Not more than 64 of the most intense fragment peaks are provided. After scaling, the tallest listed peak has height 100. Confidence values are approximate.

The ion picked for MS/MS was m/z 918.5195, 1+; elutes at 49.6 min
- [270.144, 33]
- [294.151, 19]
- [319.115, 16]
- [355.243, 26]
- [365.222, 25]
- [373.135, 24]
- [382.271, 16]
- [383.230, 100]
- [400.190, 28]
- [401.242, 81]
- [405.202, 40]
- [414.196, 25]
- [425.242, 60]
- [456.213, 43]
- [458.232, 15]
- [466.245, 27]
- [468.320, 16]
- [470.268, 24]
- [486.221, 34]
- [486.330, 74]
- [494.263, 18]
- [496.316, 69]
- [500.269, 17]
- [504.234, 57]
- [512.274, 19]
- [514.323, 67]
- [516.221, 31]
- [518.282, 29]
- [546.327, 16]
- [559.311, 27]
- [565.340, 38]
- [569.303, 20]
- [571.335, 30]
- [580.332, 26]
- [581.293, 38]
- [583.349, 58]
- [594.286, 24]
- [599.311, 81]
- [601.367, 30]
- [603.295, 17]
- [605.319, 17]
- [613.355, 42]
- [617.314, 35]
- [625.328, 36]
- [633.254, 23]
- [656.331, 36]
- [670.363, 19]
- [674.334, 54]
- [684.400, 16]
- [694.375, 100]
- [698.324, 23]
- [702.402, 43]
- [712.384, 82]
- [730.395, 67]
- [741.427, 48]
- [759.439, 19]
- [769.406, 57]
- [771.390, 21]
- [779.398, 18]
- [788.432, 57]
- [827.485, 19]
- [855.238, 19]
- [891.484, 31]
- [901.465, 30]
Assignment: ILSSISEGL (60%); else VLTSISEGL (30%); else LSLSLSADI (10%)
More than one sequence is compatible with the scan.
Measured neutral mass: 917.512 Da
Fragment annotation for the leading candidate: 383.230 is b4-H2O | 712.384 is b7-H2O | 401.242 is b4 | 486.330 is a5 | 496.316 is b5-H2O | 514.323 is b5 | 730.395 is b7 | 583.349 is b6-H2O | 769.406 is b8-H2O | 674.334 is y7-H2O | 702.402 is a7 | 405.202 is y4 | 901.465 is precursor-NH3 | 601.367 is b6 | 518.282 is y5 | 605.319 is y6 | 500.269 is y5-H2O

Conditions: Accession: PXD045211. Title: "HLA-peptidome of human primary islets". Biological source: Homo sapiens. The study asks how interferon-alpha changes the HLA class I peptide repertoire presented by pancreatic beta cells, relevant to type 1 diabetes. This dataset holds the validation arm: HLA-I-bound peptides eluted from untreated primary human islet preparations from two non-diabetic donors, each injected twice. Experimental condition: material: pancreatic islets; clinical group: non-diabetic donor; treatment: none (untreated); extract: HLA class I-bound peptides (W6/32 immunoprecipitation). No protease step here; the peptides were measured undigested. The mass spectrometer used for acquisition was timsTOF SCP.